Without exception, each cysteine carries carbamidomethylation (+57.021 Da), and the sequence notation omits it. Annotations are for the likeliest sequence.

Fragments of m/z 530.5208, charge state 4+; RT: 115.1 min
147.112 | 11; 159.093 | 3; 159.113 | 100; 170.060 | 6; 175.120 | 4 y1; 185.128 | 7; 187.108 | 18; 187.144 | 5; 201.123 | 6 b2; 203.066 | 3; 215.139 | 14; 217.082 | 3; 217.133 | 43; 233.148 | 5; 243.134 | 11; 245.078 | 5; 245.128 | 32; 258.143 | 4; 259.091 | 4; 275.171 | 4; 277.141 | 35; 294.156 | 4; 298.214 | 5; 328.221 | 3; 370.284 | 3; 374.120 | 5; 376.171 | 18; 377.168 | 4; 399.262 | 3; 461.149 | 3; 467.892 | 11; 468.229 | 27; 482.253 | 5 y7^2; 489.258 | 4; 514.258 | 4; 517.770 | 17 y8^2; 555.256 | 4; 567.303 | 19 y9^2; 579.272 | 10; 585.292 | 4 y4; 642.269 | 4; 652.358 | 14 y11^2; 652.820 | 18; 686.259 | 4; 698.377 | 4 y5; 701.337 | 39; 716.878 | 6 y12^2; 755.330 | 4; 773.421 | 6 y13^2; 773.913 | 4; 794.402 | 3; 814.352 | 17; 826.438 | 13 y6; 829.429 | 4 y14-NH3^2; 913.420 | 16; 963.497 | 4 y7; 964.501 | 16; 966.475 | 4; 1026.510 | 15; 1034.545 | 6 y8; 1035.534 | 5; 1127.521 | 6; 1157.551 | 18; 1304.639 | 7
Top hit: LSDEELEAVVAHQICHIR, 99%
Modifications: only the fixed ones
Theoretical neutral mass: 2118.0528 Da
Share of listed intensity explained: 16%
Protein: Heat-shock protein (B9G79_05360, A0A1Z3N6F8)
Taxon: Bdellovibrio bacteriovorus
Residues the ladder does not order: L1-S2, D3-E5, A8-V9, C15-I17

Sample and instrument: Recorded for this sample: organism: Bdellovibrio bacteriovorus; material: cells; extract: whole cell extract; method: Q Exactive, HCD, 120 min gradient. The proteins were cleaved with trypsin. Fragmentation used: HCD.